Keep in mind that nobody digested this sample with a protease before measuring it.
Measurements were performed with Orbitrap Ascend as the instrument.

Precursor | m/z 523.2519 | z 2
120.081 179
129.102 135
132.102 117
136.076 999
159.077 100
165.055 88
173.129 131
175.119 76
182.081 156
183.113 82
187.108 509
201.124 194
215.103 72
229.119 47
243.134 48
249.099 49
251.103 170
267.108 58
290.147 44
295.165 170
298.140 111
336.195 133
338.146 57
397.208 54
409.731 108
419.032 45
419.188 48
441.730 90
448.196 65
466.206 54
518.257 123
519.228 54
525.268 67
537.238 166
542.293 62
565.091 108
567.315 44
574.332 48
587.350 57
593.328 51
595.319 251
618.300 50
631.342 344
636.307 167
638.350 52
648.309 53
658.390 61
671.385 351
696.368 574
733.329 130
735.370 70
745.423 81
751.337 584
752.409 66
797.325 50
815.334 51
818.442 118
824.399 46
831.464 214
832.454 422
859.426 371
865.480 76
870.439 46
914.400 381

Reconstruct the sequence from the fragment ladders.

Precursor (2+) at m/z 523.2519: neutral mass 1044.489 Da.

Take a proton (1.007) as the start and read the b series from the N-terminus:
b2 267.108: +266.101 = a gap (could be E + H, in either order)
b3 338.146: +71.038 = A
b4 466.206: +128.060 = Q
b5 537.238: +71.032 = A
b6 636.307: +99.069 = V
b7 751.337: +115.030 = D
b8 914.400: +163.063 = Y
From the last b ion to the whole peptide (MH+, less water): 113.09 = L/I

Partial sequence: {266.101}AQAVDYL. Read L as L or I.

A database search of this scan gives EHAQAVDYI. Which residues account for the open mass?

- EH: calculated 266.102, observed 266.101
The whole peptide comes to 1044.488 Da, against 1044.489 measured.

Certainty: 99%
Peak identities: 132.102 = y1, 136.076 = Y immonium, 249.099 = b2-H2O, 267.108 = b2, 295.165 = y2, 338.146 = b3, 448.196 = b4-H2O, 466.206 = b4, 519.228 = b5-H2O, 537.238 = b5, 618.300 = b6-H2O, 636.307 = b6, 733.329 = b7-H2O, 751.337 = b7, 914.400 = b8